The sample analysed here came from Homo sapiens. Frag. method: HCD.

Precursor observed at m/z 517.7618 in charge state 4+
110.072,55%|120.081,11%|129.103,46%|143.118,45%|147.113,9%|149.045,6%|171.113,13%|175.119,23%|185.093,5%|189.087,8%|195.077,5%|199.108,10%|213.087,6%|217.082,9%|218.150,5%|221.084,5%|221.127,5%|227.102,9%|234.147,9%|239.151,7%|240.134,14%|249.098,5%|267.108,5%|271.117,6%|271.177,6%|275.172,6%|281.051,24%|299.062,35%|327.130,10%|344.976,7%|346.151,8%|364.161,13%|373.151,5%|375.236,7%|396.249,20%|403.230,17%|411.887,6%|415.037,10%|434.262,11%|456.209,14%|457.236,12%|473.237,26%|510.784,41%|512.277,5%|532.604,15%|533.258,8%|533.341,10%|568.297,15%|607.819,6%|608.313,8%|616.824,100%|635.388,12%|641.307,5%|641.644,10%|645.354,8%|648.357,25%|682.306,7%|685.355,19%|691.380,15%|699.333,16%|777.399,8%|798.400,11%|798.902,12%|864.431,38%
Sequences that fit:
* KQTDPEHPDNDRFILSR: 0.99
Calculated mass: 2067.0134 Da
Precursor mass error: +2.3 ppm
Intensity explained: 57%
Backbone bonds with an ion: 9 of 16
Protein: Transketolase-like protein 2 (TKTL2, Q9H0I9)
Organism: Homo sapiens
Fragment matches: y1+ at 175.119 | y3+ at 375.236 | y5+ at 635.388 | y6++ at 396.249 | y8++ at 510.784 | y9++ at 568.297 | y10++ at 616.824 | y11++ at 685.355 | y11+++ at 457.236 | y13++ at 798.400 | y13+++ at 532.604 | b4+ at 473.237 | b6+ at 699.333 | y10-H2O++ at 607.819 | y10-NH3++ at 608.313 | b2-H2O+ at 239.151 | b2-NH3+ at 240.134 | b4-NH3+ at 456.209 | b6-NH3+ at 682.306 | int. DP-CO at 185.093 | int. TD-CO at 189.087 | int. PE-CO at 199.108 | int. DP at 213.087 | int. TD at 217.082 | int. PE at 227.102 | int. EH-H2O at 249.098 | int. EH at 267.108 | int. PDN at 327.130 | int. PEH-H2O at 346.151 | int. PEH at 364.161 | immonium H at 110.072 | immonium F at 120.081 | y13++ isotope at 798.902